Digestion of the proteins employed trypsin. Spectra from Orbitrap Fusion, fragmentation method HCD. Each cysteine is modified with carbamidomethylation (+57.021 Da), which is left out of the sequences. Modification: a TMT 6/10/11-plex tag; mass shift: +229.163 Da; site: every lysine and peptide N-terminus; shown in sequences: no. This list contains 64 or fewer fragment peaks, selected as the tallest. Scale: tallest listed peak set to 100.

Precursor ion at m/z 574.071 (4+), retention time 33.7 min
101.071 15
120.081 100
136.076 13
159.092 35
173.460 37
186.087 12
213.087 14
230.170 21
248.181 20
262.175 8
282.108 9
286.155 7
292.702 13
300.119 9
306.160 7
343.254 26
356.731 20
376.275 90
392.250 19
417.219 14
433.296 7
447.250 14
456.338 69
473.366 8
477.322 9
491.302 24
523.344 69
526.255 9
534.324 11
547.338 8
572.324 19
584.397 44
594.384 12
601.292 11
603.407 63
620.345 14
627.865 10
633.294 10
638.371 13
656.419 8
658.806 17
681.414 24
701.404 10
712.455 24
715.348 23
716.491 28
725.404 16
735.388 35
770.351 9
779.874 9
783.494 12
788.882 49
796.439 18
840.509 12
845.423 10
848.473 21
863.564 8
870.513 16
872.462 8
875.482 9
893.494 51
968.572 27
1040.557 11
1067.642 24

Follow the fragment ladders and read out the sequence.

A precursor at m/z 574.071 with charge 4+ means a neutral mass of 2292.255 Da.

In the y series, reading runs from the C-terminus and begins at water plus a proton (19.018):
y1 376.275: +357.257 = K(+229.16)
y2 523.344: +147.069 = F
y3 594.384: +71.040 = A
y4 681.414: +87.030 = S
y5 796.439: +115.025 = D
y6 893.494: +97.055 = P
y7 1040.557: +147.063 = F
Last y -> MH+ (whole peptide): 1252.71 = a gap, not read here

b ladder, starting at 1.007 for a proton, read from the N-terminus:
b1 343.254: +342.247 = L/I with the terminal +229.16
b2 456.338: +113.084 = L/I
b3 584.397: +128.059 = Q
b4 712.455: +128.058 = Q
b5 783.494: +71.039 = A
b6 840.509: +57.015 = G
b7 968.572: +128.063 = Q
b8 1067.642: +99.070 = V

Between the cleavages of b 1067.642 and y 1040.557, by the precursor mass: 186.07 = W

Matched to IIQQAGQVWFPDSAFK, 2292.267 Da calc. The masses do not tell L from I, so that choice is not read from the ladders.

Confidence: 90%
Peaks accounted for: 120.08 (Imm-F), 376.28 (y1), 456.34 (b2), 523.34 (y2), 893.49 (y6), 584.40 (b3), 159.09 (Imm-W), 968.57 (b7), 343.25 (b1), 681.41 (y4), 712.46 (b4), 1067.64 (b8), 230.17 (cleaved tag), 796.44 (y5), 101.07 (Imm-Q), 213.09 (int PD), 447.25 (y6^2), 186.09 (int GQ), 594.38 (y3), 783.49 (b5), 840.51 (b6), 1040.56 (y7), 300.12 (int PDS), 875.48 (y6-H2O), 282.11 (int PDS-H2O), 262.18 (y2^2), 286.16 (int VW)